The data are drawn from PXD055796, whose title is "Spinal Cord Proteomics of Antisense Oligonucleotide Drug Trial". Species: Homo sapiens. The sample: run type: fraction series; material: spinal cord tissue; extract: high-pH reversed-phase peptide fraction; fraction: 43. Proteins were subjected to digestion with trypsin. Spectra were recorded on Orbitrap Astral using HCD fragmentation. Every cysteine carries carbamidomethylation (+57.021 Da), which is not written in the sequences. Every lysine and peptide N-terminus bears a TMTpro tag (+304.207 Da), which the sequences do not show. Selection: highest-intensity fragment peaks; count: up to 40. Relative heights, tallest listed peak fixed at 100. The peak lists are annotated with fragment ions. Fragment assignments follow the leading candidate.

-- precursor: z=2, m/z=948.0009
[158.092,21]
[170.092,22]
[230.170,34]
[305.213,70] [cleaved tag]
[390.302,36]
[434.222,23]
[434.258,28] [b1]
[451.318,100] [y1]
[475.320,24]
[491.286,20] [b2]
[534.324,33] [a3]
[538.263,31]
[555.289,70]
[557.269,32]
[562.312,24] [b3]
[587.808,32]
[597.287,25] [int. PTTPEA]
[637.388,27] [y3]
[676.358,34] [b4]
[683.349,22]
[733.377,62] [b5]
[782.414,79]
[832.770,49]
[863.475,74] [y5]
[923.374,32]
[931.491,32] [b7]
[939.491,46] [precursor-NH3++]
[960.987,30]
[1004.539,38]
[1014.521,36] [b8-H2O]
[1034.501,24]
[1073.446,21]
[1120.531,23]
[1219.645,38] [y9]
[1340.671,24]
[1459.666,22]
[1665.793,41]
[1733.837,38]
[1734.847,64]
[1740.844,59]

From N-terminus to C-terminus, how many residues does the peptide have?
Peptide length = 13 residues.

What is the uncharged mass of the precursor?
The neutral mass is 1893.987 Da, from (m/z − 1.00728) × 2.

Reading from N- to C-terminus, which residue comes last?
It is lysine (K).

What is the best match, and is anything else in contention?
EGANGPTTPEADK
Certainty: almost certain, 99%

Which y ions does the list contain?
y1, y3, y5 and y9.